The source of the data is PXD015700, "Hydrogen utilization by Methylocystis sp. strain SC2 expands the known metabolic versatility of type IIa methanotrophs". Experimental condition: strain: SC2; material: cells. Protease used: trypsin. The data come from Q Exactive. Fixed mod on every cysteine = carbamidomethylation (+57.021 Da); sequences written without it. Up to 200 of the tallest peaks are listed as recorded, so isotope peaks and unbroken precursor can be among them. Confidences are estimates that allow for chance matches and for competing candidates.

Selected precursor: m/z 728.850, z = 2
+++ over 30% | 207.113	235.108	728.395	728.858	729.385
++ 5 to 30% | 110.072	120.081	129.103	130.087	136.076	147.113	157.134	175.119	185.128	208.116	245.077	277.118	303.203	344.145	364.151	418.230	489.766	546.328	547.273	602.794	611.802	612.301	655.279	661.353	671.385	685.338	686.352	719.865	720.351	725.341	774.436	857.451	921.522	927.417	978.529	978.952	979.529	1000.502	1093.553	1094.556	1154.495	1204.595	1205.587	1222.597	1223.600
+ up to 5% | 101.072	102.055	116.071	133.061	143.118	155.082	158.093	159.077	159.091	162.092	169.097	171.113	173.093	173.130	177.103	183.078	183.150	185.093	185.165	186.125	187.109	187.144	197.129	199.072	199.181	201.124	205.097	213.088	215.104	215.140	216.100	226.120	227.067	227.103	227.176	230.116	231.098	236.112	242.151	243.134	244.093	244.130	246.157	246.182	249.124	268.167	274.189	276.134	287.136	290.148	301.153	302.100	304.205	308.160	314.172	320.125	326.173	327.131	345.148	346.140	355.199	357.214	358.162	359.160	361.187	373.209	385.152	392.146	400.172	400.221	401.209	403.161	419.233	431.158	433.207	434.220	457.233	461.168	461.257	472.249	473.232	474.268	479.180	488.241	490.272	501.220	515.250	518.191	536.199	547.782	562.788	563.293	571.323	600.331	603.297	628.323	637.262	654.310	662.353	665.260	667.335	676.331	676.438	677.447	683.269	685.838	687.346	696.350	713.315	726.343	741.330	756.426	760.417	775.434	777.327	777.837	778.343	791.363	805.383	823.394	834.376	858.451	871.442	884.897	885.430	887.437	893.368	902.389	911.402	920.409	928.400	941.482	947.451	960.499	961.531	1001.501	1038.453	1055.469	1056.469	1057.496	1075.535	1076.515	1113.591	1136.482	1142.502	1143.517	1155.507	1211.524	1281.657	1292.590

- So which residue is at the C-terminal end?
  It is lysine (K).

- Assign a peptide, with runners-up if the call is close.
    SFEDGFIDKDGVK: confident

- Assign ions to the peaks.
  y1 147.11; y2 246.18; y3 303.20; y4 418.23; y5 546.33; y6 661.35; y7 774.44; y8 2+ 461.26; y9 978.53; y9 2+ 489.77; y10 1093.55; y11 1222.60; y11 2+ 611.80; y12 2+ 685.34; b2 235.11; b3 364.15; b4 479.18; b5 536.20; b6 683.27; b10 1154.50; b11 1211.52; y1-H2O 129.10; y1-NH3 130.09; y4-H2O 400.22; y7-H2O 756.43; y10-H2O 1075.54; y11-H2O 1204.60; y11-H2O 2+ 602.79; y12-H2O 2+ 676.33; b3-H2O 346.14; b4-H2O 461.17; b5-H2O 518.19; b6-H2O 665.26; b8-H2O 893.37; b10-H2O 1136.48; b12-H2O 1292.59; a2 207.11; internal GF-CO 177.10; internal GF 205.10; internal ED-H2O 227.07; internal DK 244.13; internal ED 245.08; internal FE-CO 249.12; internal FE 277.12; internal KDG 301.15; internal EDG 302.10; internal DGF 320.13; internal IDK 357.21; internal FED 392.15; internal DGFI 433.21; Imm-E 102.06; Imm-F 120.08; a2 isotope 208.12; b2 isotope 236.11; y3 isotope 304.21; y4 isotope 419.23; y9 2+ isotope 490.27; y11-H2O 2+ isotope 603.30; y11 2+ isotope 612.30; y6 isotope 662.35; y12 2+ isotope 685.84; y7 isotope 775.43; y9 isotope 979.53; y10 isotope 1094.56; b10 isotope 1155.51; y11 isotope 1223.60

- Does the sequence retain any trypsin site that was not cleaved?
  Number missed: 1, directly after K9.

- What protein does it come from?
  K(+)-insensitive pyrophosphate-energized proton pump (hppA, A0A9W6LRV1, Methylocystis echinoides), residues 667 to 679 (not unique: other genes encoding it, 1).

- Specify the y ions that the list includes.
  y1, y2, y3, y4, y5, y6, y7, y8, y9, y10, y11 and y12.

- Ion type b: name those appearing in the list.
  b2, b3, b4, b5, b6, b10 and b11.